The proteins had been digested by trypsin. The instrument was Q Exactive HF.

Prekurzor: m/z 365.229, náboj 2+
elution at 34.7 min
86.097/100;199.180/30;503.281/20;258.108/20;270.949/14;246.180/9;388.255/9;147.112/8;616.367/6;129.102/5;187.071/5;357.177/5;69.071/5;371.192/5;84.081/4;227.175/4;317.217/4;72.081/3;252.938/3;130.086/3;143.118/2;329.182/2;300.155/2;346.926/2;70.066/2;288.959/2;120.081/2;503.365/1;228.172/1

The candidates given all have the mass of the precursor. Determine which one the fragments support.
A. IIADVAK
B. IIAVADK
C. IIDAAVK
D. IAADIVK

C, i.e. IIDAAVK.

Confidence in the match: very strong, 99%
Explained peaks: y1 (147.112) | y2 (246.180) | y3 (317.217) | y4 (388.255) | y5 (503.281) | y6 (616.367) | b2 (227.175) | y1-H2O (129.102) | y1-NH3 (130.086) | y2-H2O (228.172) | a2 (199.180) | int DA (187.071) | int DAA (258.108) | int IDA (300.155) | int DAAV (357.177) | int IDAA (371.192) | Imm-V (72.081) | Imm-K-NH3 (84.081) | Imm-L/I (86.097)